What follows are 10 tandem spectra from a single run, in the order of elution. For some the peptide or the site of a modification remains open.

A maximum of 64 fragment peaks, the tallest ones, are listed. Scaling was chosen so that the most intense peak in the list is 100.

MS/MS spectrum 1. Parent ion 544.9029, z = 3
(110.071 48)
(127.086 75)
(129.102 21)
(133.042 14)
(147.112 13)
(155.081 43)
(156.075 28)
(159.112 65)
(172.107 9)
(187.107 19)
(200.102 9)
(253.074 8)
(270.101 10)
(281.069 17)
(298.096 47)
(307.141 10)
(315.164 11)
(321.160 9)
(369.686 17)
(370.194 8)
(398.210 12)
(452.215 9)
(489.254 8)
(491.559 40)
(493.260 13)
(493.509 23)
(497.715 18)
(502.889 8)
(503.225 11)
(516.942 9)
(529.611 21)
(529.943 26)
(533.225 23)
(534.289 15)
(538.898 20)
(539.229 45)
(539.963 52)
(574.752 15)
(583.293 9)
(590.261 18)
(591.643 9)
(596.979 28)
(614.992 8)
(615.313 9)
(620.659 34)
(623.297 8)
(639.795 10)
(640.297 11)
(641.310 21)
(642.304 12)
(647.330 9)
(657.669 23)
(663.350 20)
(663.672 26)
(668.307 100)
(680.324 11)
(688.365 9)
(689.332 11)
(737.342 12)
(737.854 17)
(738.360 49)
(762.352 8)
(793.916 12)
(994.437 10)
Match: C(cam)HGVTC(cam)RPQETC(cam)K
Probability correct: 99%
Lower-ranked matches: none in contention
Explained peaks: y(11)^2 = 668.307, H immonium = 110.071, b(2) = 298.096, p-NH3^3 = 539.229, y(12)^3 = 491.559, y(1)-H2O = 129.102, p-H2O^3 = 538.898, y(9)^2 = 590.261, a(1) = 133.042, y(1) = 147.112, y(10)^2+i = 640.297, y(10)^2 = 639.795, y(2) = 307.141, a(2) = 270.101, y(6) = 762.352

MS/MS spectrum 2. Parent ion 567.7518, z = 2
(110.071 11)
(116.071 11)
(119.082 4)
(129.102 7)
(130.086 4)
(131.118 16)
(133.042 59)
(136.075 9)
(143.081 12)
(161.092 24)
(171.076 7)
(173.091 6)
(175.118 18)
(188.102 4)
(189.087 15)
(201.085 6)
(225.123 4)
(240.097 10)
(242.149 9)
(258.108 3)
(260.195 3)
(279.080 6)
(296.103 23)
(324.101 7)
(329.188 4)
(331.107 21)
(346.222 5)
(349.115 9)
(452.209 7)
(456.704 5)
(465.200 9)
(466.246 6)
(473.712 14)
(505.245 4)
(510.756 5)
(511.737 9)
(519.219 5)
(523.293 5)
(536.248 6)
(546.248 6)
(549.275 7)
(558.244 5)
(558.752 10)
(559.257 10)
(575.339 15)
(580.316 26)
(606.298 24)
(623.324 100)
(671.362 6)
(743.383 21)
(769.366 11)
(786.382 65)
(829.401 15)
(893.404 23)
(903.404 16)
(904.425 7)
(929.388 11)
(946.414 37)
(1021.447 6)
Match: STC(cam)YGGYK(carb)R
Probability correct: 90%
Lower-ranked matches: none in contention
Explained peaks: y(5) = 623.324, y(6) = 786.382, C(cam) immonium = 133.042, y(7) = 946.414, y(5)-NH3 = 606.298, a(2) = 161.092, internal-C(cam)Y-CO = 296.103, b(3)-H2O = 331.107, y(1) = 175.118, b(2) = 189.087, y(7)^2 = 473.712, y(6)-NH3 = 769.366, y(7)-NH3 = 929.388, p-H2O^2+i = 559.257, p-H2O^2 = 558.752, y(7)-NH3^2 = 465.200, Y immonium = 136.075, b(3) = 349.115, b(2)-H2O = 171.076, y(4)-NH3 = 549.275, internal-C(cam)Y = 324.101, y(2) = 346.222, y(2)-NH3 = 329.188

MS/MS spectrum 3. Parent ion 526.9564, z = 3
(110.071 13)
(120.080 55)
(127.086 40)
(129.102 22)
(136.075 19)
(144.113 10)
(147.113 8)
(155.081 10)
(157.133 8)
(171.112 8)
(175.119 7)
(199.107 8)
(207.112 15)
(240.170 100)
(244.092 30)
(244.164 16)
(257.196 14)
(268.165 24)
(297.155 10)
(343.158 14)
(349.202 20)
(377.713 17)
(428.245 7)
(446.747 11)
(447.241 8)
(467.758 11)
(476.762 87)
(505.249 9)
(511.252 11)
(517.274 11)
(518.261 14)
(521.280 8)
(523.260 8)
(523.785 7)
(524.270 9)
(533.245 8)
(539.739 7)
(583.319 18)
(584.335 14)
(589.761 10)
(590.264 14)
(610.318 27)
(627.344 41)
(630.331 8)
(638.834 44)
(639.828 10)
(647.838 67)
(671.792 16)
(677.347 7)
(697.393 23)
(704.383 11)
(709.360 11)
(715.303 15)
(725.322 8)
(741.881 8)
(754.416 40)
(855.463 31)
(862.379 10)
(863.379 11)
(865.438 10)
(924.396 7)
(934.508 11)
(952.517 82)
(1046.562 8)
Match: K(carb)IENVPTGPNNKPK
Probability correct: 80%
Lower-ranked matches: (carb)-KIENVPTGPNNKPK (5%)
The fragments leave the site open.
Explained peaks for the leading candidate: y(9)^2 = 476.762, y(9) = 952.517, y(12)^2 = 647.838, y(12)-H2O^2 = 638.834, b(5) = 627.344, internal-GP-CO = 127.086, y(7) = 754.416, y(8) = 855.463, internal-EN = 244.092, b(5)-NH3 = 610.318, b(2)-NH3 = 268.165, y(6) = 697.393, y(1)-H2O = 129.102, y(6)^2 = 349.202, y(11)^2 = 583.319, y(7)^2 = 377.713, y(2) = 244.164, a(2) = 257.196, internal-ENV = 343.158, y(13)^2 = 704.383, b(4)-NH3 = 511.252, y(9)-H2O = 934.508, y(9)-H2O^2 = 467.758, b(8)-NH3 = 865.438, internal-GP = 155.081, a(1) = 144.113, p-NH3^3 = 521.280, y(1) = 147.113, b(3)-NH3^2 = 199.107

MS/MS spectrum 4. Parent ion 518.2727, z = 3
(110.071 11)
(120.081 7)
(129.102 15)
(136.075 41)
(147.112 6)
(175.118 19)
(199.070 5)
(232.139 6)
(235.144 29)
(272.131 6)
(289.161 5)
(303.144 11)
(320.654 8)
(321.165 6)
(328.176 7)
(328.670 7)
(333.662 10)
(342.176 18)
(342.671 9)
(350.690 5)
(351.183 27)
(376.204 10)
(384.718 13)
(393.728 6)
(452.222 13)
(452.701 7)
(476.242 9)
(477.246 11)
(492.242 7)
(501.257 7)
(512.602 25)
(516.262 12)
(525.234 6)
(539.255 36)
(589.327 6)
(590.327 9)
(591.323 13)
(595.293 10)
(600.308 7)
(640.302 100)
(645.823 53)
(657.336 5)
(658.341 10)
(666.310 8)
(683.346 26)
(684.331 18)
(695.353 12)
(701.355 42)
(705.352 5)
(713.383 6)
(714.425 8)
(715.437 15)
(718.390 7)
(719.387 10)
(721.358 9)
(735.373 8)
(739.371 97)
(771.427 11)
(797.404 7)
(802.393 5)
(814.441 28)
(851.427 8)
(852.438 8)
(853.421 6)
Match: KGEK(carb)NTIVTSYNR
Probability correct: 85%
Lower-ranked matches: none in contention
Explained peaks: y(5) = 640.302, y(6) = 739.371, b(6) = 701.355, Y immonium = 136.075, y(4) = 539.255, b(7) = 814.441, b(6)^2 = 351.183, b(6)-H2O = 683.346, p-NH3^3 = 512.602, y(1) = 175.118, b(6)-H2O^2 = 342.176, b(6)-NH3 = 684.331, y(3) = 452.222, y(6)-H2O = 721.358, b(6)-NH3^2 = 342.671, y(5)^2 = 320.654, b(7)-NH3 = 797.404, b(5) = 600.308, y(2)-NH3 = 272.131, y(2) = 289.161

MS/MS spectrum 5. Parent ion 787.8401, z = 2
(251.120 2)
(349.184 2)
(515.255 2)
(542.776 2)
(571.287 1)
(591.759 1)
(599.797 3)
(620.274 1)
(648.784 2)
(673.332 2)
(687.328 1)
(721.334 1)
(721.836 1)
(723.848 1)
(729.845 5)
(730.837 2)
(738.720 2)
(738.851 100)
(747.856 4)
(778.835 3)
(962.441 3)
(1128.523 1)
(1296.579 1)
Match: MFGGPGTASRPS(ph)SSR
Probability correct: 75%
Lower-ranked matches: MFGGPGTASRPSSS(ph)R (5%); MFGGPGTASRPSS(ph)SR (5%)
The fragments leave the site open.
Explained peaks for the leading candidate: p-H3PO4^2 = 738.851, y(13)-H3PO4^2 = 599.797, b(10) = 962.441, p-H2O^2 = 778.835, y(5)-H3PO4 = 515.255, y(13)^2 = 648.784, y(14)-H3PO4^2 = 673.332, y(11)-H3PO4^2 = 542.776, y(3) = 349.184, a(2) = 251.120, b(12)-H3PO4 = 1128.523, y(11)^2 = 591.759, y(12)-H3PO4^2 = 571.287, y(12)^2 = 620.274, y(13) = 1296.579

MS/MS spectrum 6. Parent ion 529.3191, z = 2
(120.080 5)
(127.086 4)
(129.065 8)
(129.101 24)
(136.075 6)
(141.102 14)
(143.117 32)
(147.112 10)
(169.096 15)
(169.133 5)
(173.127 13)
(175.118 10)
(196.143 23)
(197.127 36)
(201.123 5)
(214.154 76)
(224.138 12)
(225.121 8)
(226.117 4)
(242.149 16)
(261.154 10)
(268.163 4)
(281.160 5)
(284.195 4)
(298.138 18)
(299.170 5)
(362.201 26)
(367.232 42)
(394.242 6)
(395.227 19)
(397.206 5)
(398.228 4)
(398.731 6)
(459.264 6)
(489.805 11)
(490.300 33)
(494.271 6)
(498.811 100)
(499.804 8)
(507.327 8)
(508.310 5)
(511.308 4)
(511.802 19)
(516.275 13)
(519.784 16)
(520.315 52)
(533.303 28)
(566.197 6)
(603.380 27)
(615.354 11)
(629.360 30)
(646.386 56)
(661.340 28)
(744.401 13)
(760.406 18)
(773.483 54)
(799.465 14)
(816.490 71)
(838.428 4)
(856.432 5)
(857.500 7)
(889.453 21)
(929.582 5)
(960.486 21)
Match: QIGIIK(carb)TNK
Probability correct: 90%
Lower-ranked matches: none in contention
Explained peaks: a(2) = 214.154, y(7) = 816.490, y(5) = 646.386, p-H2O^2 = 520.315, y(5)-NH3 = 629.360, y(4) = 533.303, y(3) = 362.201, y(1)-H2O = 129.101, b(4)-NH3 = 395.227, b(2) = 242.149, y(7)-NH3 = 799.465, y(4)-NH3 = 516.275, b(2)-H2O = 224.138, y(2) = 261.154, y(1) = 147.112, b(5)-H2O = 507.327, b(2)-NH3 = 225.121, b(4)-H2O = 394.242, y(8) = 929.582, b(3) = 299.170, b(5)-NH3 = 508.310, b(3)-H2O = 281.160, internal-IGI = 284.195

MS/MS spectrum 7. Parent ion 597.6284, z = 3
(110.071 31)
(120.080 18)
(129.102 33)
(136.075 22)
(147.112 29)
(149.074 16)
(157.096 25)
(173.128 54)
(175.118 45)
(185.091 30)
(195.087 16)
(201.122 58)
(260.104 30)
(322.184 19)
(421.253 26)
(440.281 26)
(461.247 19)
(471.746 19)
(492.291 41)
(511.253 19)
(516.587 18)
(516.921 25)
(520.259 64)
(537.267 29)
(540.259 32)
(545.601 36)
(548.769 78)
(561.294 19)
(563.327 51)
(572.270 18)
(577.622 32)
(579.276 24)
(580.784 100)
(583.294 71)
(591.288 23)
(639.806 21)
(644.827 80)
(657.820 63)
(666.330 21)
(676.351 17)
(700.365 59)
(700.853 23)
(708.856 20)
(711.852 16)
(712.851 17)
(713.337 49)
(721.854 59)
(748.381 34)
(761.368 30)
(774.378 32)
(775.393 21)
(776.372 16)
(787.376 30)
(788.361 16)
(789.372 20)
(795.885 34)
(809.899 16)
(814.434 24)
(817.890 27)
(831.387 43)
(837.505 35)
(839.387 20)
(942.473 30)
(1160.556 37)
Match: LSMQK(carb)SMQNHAAVFR
Probability correct: 70%
Lower-ranked matches: (carb)-LSMQKSMQNHAAVFR (15%)
The fragments leave the site open.
Explained peaks for the leading candidate: y(10)^2 = 580.784, y(11)-NH3^2 = 657.820, y(12)-NH3^2 = 721.854, b(2) = 201.122, a(2) = 173.128, y(5) = 563.327, y(1) = 175.118, b(7)-H2O = 831.387, y(4) = 492.291, y(10) = 1160.556, y(13)^2 = 795.885, H immonium = 110.071, y(8) = 942.473, y(13)-NH3^2 = 787.376, internal-MQ = 260.104, y(9)^2 = 537.267, y(3) = 421.253, y(7) = 814.434, y(11)^2 = 666.330, y(14)^2 = 839.387, y(2) = 322.184, y(8)^2 = 471.746, y(10)-NH3^2 = 572.270, F immonium = 120.080

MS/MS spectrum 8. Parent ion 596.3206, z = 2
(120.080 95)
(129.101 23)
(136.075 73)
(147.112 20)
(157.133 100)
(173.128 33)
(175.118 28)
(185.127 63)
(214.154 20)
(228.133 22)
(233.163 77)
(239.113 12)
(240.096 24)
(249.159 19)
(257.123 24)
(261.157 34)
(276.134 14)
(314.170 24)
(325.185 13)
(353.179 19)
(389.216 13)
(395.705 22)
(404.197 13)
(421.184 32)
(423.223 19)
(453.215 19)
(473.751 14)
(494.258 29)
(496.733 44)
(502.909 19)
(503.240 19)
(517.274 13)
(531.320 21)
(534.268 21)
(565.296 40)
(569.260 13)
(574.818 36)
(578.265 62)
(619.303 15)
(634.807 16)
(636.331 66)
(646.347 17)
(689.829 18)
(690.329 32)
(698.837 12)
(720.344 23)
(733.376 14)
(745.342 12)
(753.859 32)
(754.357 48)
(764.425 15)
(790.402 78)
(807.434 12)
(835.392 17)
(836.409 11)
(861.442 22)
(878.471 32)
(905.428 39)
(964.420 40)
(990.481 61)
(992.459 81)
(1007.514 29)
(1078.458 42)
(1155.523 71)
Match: ALEAK(carb)AAAFEK
Probability correct: 90%
Lower-ranked matches: none in contention
Explained peaks: a(2) = 157.133, F immonium = 120.080, y(7)-NH3 = 790.402, y(6) = 636.331, b(2) = 185.127, y(9)-NH3 = 990.481, y(5) = 565.296, y(8) = 878.471, y(4) = 494.258, y(9) = 1007.514, b(3) = 314.170, y(1)-H2O = 129.101, y(8)-NH3 = 861.442, y(7)-NH3^2 = 395.705, y(1) = 147.112, y(3) = 423.223, y(6)-NH3 = 619.303, y(7) = 807.434

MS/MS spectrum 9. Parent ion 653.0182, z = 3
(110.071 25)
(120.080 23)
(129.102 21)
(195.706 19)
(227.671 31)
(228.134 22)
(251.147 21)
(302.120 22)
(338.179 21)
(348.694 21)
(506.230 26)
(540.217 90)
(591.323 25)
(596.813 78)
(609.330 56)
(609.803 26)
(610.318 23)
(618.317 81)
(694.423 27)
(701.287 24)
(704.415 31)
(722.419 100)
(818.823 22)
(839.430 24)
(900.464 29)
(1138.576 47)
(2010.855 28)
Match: IHSITGLPPAMQK(carb)VMYK
Probability correct: 40%
Lower-ranked matches: none in contention
Explained peaks: b(7) = 722.419, y(10)^2 = 618.317, b(6) = 609.330, y(9) = 1138.576, b(7)-H2O = 704.415, a(7) = 694.423, y(10)-NH3^2 = 609.803, b(6)-H2O = 591.323, H immonium = 110.071, y(6) = 839.430, b(2) = 251.147, y(1)-H2O = 129.102, b(3) = 338.179

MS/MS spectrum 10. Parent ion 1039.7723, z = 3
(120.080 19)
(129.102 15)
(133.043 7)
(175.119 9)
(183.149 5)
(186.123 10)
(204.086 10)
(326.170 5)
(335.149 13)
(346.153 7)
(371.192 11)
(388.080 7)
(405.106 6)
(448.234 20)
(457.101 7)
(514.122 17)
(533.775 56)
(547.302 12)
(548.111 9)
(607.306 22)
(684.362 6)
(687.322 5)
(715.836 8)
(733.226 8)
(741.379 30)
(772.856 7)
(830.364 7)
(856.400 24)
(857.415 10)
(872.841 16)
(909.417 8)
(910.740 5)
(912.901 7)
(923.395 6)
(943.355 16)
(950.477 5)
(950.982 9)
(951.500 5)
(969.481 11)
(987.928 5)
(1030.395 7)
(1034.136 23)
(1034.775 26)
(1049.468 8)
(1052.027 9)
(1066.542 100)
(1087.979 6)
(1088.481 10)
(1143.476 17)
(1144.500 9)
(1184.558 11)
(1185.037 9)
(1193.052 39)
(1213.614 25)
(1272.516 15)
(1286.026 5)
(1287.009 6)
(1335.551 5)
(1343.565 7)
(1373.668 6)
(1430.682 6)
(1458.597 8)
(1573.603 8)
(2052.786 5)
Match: C(pyrocam)EDC(cam)GKPLSIEADDNGC(cam)FPLDGHVLC(cam)R
Probability correct: 70%
Lower-ranked matches: none in contention
Explained peaks: y(9) = 1066.542, y(9)^2 = 533.775, y(21)^2 = 1193.052, y(6) = 741.379, y(10) = 1213.614, y(7) = 856.400, y(10)^2 = 607.306, y(3) = 448.234, F immonium = 120.080, b(10) = 1143.476, b(8) = 943.355, b(16)^2 = 872.841, b(11) = 1272.516, y(2) = 335.149, y(4) = 547.302, y(8) = 969.481, y(6)^2 = 371.192, y(21)-NH3^2 = 1184.558, y(19)^2+i = 1088.481, internal-GK = 186.123, b(4) = 548.111, y(1) = 175.119, y(12)^2 = 715.836, b(13) = 1458.597, b(6) = 733.226, b(14) = 1573.603, C(cam) immonium = 133.043, b(12) = 1343.565, y(14)^2 = 830.364, b(9) = 1030.395, b(3) = 388.080, y(13)^2 = 772.856, internal-C(cam)GK = 346.153, y(19)^2 = 1087.979, y(11) = 1373.668, y(5) = 684.362, y(16)^2 = 923.395, internal-EDC(cam) = 405.106, y(12) = 1430.682, b(23)^2 = 1286.026, y(11)^2 = 687.322, y(17)^2 = 987.928, internal-PLD = 326.170, b(24)^2 = 1335.551

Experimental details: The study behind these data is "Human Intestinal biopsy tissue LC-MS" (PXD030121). Derived from Homo sapiens. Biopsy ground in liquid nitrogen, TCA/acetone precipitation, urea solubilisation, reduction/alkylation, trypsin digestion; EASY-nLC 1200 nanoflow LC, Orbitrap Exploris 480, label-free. Protease: trypsin. Recorded with HCD fragmentation (instrument: Orbitrap Exploris 480).